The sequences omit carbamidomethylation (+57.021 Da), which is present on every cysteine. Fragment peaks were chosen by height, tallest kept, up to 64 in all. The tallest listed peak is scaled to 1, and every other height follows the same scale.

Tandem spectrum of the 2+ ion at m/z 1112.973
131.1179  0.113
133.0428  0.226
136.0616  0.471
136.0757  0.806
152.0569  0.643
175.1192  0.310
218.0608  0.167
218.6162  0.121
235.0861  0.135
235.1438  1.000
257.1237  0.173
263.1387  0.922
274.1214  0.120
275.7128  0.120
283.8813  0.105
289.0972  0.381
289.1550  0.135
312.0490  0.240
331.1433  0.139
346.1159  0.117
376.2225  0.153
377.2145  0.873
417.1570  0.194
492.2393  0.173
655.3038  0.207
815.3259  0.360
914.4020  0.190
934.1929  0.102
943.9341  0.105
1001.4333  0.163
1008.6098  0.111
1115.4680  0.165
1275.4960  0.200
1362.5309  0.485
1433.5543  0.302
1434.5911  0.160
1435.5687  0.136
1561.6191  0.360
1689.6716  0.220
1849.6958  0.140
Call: VYLCGAGAASCNSVCYDTTR
Confidence in the match: 0.99
Elemental formula: C90H141N27O33S3
Bonds covered: 15 of 19
Taxon: Planoprotostelium fungivorum
Observed mass: 2223.931 Da
Stretches of unproven order: V1-Y2, G5-A6, G7-A8
Interpreted peaks:
133.04 imm(C(cam))
136.08 imm(Y)
175.12 y1
235.14 a2
257.12 GAGA internal
263.14 b2
274.12 LC internal
289.10 CGA internal
331.14 LCG internal
346.12 CGAG internal
376.22 b3
377.21 y3
492.24 y4
655.30 y5
815.33 y6
914.40 y7
1001.43 y8
1115.47 y9
1275.50 y10
1362.53 y11
1433.55 y12
1561.62 y14
1689.67 y16
1849.70 y17

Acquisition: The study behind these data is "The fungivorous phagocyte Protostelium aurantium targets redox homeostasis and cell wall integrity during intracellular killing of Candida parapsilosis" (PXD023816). The study's record names Lodderomyces parapsilosis and Planoprotostelium fungivorum. Recorded for this sample: material: amoeba trophozoite cytoplasmic granules; medium: 2 mM phosphate buffer with Candida parapsilosis as food; extract: 2% acetic acid extract of membrane pellet, 10 kDa concentrated. For digestion, trypsin was used. Analysis was carried out on Q Exactive HF.